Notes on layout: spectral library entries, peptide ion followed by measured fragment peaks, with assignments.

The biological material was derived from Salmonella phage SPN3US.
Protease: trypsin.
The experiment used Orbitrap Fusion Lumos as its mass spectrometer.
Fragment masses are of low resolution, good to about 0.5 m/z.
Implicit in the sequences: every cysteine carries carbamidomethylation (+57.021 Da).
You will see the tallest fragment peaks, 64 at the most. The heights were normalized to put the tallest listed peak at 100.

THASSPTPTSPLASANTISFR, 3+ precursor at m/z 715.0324
120.2 20 imm F
129.2 15
136.1 90
175.1 43 y(1)
177.1 45
181.1 15
183.2 22
185.2 27
187.1 15
195.1 15
205.2 22 y(3)²⁺
211.3 14 a(2)
213.2 26
215.1 16
231.2 14
239.2 18 b(2)
243.1 29
246.2 21
268.2 14
272.2 19
279.1 19
310.2 16 b(3)
317.2 55
326.2 31
356.2 15
416.3 35
427.3 16
455.2 21
466.3 20 b(5)-H2O
473.3 32
475.3 15
484.2 15 b(5) or b(10)²⁺
522.4 14 y(4)
523.6 14
529.4 38
593.4 40
600.4 47
623.3 13 y(5)
664.3 22 b(7)-H2O
680.4 45
682.4 40 b(7)
683.2 14
706.1 16
709.4 17 p-H2O³⁺
728.4 47
737.4 22 y(6)
808.5 17 y(7)
811.6 26 b(17)²⁺
843.5 100
875.5 32
882.6 24
886.4 16
895.5 47 y(8)
943.0 16
946.5 27
949.4 16 y(9)-NH3 or b(10)-H2O
956.6 39
966.5 44 y(9)
967.4 16
997.6 31
1061.6 36
1079.5 14 y(10)
1085.6 24
1176.6 25 y(11)
Assignment confidence: 99%